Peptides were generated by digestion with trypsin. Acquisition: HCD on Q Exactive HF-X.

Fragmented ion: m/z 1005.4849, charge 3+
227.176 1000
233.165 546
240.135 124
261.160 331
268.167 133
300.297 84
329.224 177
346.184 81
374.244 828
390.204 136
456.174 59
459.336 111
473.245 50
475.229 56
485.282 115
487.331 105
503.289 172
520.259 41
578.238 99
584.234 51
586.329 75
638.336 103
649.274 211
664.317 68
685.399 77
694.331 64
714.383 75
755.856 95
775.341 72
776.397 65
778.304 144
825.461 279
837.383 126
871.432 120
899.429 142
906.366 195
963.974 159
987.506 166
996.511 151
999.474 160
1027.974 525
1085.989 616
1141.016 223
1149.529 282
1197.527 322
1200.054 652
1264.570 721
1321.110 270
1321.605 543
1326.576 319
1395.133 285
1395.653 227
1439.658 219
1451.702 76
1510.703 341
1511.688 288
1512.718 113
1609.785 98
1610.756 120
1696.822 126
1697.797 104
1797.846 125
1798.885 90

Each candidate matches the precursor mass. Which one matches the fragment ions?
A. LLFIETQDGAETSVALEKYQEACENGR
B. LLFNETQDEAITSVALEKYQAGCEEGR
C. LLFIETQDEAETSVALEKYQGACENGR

Which one? A, LLFIETQDGAETSVALEKYQEACENGR.

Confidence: secure, 99%
Assignments: 346.184 -> y3; 475.229 -> y4; 578.238 -> y5; 649.274 -> y6; 778.304 -> y7; 906.366 -> y8; 1197.527 -> y10; 1326.576 -> y11; 1439.658 -> y12; 1510.703 -> y13; 755.856 -> y13²⁺; 1609.785 -> y14; 1696.822 -> y15; 1797.846 -> y16; 899.429 -> y16²⁺; 999.474 -> y18²⁺; 1027.974 -> y19²⁺; 1149.529 -> y21²⁺; 1200.054 -> y22²⁺; 1264.570 -> y23²⁺; 1321.110 -> y24²⁺; 227.176 -> b2; 374.244 -> b3; 487.331 -> b4; 1141.016 -> y21-NH3²⁺; 459.336 -> a4; 233.165 -> internal LF-CO; 261.160 -> internal LF; 390.204 -> internal FIE; 503.289 -> internal LFIE; 1321.605 -> y24²⁺ iso1